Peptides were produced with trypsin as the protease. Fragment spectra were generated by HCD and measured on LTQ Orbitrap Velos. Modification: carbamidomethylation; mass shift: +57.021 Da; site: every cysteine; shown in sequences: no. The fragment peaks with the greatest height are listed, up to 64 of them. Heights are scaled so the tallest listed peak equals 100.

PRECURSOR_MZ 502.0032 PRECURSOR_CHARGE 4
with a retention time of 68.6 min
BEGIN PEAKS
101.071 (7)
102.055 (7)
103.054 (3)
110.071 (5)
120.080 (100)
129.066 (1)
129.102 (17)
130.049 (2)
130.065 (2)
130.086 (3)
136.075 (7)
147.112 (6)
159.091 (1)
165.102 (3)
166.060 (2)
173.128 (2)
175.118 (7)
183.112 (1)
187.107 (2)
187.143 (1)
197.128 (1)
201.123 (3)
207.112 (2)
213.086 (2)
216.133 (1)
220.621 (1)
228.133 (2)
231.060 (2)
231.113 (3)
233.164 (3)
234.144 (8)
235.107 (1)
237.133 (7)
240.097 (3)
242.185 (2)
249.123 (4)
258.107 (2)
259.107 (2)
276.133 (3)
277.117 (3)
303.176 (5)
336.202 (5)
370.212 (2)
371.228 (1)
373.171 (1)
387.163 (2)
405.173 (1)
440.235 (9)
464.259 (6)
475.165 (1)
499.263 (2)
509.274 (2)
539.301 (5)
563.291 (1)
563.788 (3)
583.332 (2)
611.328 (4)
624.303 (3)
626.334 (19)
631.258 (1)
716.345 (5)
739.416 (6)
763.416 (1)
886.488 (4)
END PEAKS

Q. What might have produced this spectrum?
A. VHVQFFDDSPTRGWVSK
Probability: 0.99
Other candidates: -

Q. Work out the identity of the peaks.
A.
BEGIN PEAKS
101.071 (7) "immonium Q"
102.055 (7) "unknown"
103.054 (3) "unknown"
110.071 (5) "immonium H"
120.080 (100) "immonium F"
129.066 (1) "unknown"
129.102 (17) "y1-18"
130.049 (2) "unknown"
130.065 (2) "unknown"
130.086 (3) "y1-17"
136.075 (7) "unknown"
147.112 (6) "y1"
159.091 (1) "immonium W"
165.102 (3) "unknown"
166.060 (2) "unknown"
173.128 (2) "unknown"
175.118 (7) "unknown"
183.112 (1) "unknown"
187.107 (2) "internal VS"
187.143 (1) "unknown"
197.128 (1) "unknown"
201.123 (3) "unknown"
207.112 (2) "unknown"
213.086 (2) "unknown"
216.133 (1) "y2-18"
220.621 (1) "unknown"
228.133 (2) "internal VQ"
231.060 (2) "internal DD"
231.113 (3) "unknown"
233.164 (3) "unknown"
234.144 (8) "y2"
235.107 (1) "unknown"
237.133 (7) "b2"
240.097 (3) "unknown"
242.185 (2) "unknown"
249.123 (4) "unknown"
258.107 (2) "unknown"
259.107 (2) "unknown"
276.133 (3) "internal QF"
277.117 (3) "unknown"
303.176 (5) "unknown"
336.202 (5) "b3"
370.212 (2) "unknown"
371.228 (1) "unknown"
373.171 (1) "unknown"
387.163 (2) "unknown"
405.173 (1) "unknown"
440.235 (9) "unknown"
464.259 (6) "b4"
475.165 (1) "unknown"
499.263 (2) "unknown"
509.274 (2) "y9(2+)"
539.301 (5) "unknown"
563.291 (1) "unknown"
563.788 (3) "unknown"
583.332 (2) "a5"
611.328 (4) "b5"
624.303 (3) "y11(2+)"
626.334 (19) "unknown"
631.258 (1) "unknown"
716.345 (5) "unknown"
739.416 (6) "unknown"
763.416 (1) "unknown"
886.488 (4) "unknown"
END PEAKS

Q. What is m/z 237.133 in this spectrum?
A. You are looking at b2 at m/z 237.133, which corresponds to the first 2 residues (VH), charge 1+.

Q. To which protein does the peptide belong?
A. DNA mismatch repair protein Msh6 (MSH6, P52701), residues 129 to 145.

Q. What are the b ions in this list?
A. b2, b3, b4 and b5.

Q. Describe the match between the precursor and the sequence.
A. Using the theoretical m/z of 502.0036, one obtains an error of -0.8 ppm.